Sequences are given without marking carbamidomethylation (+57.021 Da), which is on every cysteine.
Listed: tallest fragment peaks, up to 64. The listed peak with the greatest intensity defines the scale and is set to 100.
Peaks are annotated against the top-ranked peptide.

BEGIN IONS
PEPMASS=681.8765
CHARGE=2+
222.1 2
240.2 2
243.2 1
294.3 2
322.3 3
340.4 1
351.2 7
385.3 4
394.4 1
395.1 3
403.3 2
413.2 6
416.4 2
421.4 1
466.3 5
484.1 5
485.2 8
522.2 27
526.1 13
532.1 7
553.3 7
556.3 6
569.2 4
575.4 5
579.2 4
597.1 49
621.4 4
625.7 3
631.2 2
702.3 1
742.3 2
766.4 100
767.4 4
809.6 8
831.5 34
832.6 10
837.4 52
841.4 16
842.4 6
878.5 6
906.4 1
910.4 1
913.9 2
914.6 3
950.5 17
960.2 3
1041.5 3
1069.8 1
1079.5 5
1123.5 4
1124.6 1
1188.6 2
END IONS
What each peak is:
322.3,y2
485.2,y3
556.3,y4
766.4,y6
837.4,y7
950.5,y8
1079.5,y9
413.2,b4
526.1,b5
878.5,b9
1041.5,b10
1188.6,b11
395.1,b4-18
385.3,a4
569.2,a6
597.1,y10^2+ or b6
767.4,y6 13C
Peptide: GIIEIAPLAYM[Oxidation]R (very high, 99%)
Theoretical neutral mass: 1361.7377 Da; Mass error: +0.5 ppm; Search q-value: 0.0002; Protein: PhoH-like protein (phoH, P46343)

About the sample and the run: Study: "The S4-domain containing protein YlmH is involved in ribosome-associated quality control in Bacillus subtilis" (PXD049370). The sample under study is from Bacillus subtilis subsp. subtilis str. 168. Recorded for this sample: strain: 168; material: cells; medium: LB; extract: anti-FLAG affinity pull-down, in-gel tryptic digest. Digested with trypsin. Tandem mass spectra were obtained on Q Exactive Plus. The fragment scans are low resolution (about ±0.5 m/z).